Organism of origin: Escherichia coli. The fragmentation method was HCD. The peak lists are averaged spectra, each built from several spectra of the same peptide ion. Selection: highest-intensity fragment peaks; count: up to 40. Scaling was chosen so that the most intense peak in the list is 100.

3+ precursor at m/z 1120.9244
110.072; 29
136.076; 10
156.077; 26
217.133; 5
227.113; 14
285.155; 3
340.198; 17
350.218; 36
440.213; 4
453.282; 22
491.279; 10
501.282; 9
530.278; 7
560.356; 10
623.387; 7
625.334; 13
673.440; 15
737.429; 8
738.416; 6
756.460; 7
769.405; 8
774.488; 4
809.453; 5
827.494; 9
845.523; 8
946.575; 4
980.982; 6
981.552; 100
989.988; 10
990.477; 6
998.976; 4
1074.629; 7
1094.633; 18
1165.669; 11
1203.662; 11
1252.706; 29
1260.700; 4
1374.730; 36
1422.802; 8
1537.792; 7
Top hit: VLHPLLTATQEGNYNGTEGISALPFNGIILAH (confidence 99%)
Formula: C152H238N40O46
Monoisotopic mass: 3359.7514 Da
Intensity explained: 87%
Assigned peaks:
- imm(H), 110.072
- imm(Y), 136.076
- y1, 156.077
- y2, 227.113
- internal-NGI, 285.155
- y3, 340.198
- b3, 350.218
- y4, 453.282
- y9^2, 491.279
- b5, 560.356
- y6, 623.387
- b6, 673.440
- y7, 737.429
- b14^2, 769.405
- b7, 774.488
- b8, 845.523
- b9, 946.575
- y9, 981.552
- b19-NH3^2, 989.988
- b19-NH3^2 isotope, 990.477
- b10, 1074.629
- y10, 1094.633
- y11, 1165.669
- b11, 1203.662
- y12, 1252.706
- b12, 1260.700
- b13, 1374.730
- y14, 1422.802
- b14, 1537.792